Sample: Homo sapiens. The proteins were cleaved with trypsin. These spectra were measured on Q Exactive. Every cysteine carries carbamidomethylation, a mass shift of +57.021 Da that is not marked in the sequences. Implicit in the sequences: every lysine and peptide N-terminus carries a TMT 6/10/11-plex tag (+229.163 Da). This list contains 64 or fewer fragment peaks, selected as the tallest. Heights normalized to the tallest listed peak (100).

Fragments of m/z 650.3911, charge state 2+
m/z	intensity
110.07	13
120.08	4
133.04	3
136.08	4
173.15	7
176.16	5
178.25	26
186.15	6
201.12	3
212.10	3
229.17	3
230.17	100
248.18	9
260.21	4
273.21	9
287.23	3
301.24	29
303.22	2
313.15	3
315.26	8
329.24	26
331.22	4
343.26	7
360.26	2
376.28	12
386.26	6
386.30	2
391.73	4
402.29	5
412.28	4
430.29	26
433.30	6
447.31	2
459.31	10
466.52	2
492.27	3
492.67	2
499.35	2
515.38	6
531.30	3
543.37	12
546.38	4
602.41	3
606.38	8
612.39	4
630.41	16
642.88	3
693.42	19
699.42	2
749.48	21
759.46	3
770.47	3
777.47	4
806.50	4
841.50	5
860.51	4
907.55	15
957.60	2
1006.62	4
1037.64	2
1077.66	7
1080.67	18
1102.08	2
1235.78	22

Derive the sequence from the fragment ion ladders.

Neutral mass 1298.768 Da (precursor m/z 650.3911, 2+).

b series, N-terminal end first, starting from the mass of a proton (1.007):
b1 329.24: +328.23 = V with the terminal +229.16
b2 430.29: +101.05 = T
b3 543.37: +113.08 = L/I
b4 630.41: +87.04 = S
b5 777.47: +147.06 = F
Subtracting water and the last b ion from MH+: 504.29 = a gap that fits K(+229.16) + M(+15.99) (order open)

What the steps support is VTLSF[504.29]; they leave the rest open. I and L are not distinguished.

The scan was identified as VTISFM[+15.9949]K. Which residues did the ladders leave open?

M[+15.9949]K[+229.1629] accounts for the 504.29 gap (calc. 504.293).
Its calculated mass is 1298.767 Da, and the precursor gives 1298.768.

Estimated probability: 98%
Marked peaks:
y1	376.28
b1	329.24
b2	430.29
b3	543.37
b4	630.41
b5	777.47
y2-64	459.31
y3-64	606.38
y4-64	693.42
y5-64	806.50
y6-64	907.55
b2-18	412.28
b4-18	612.39
b5-18	759.46
b6-64	860.51
a1	301.24
a2	402.29
a3	515.38
a4	602.41
a5	749.48
F immonium	120.08
intact tag	230.17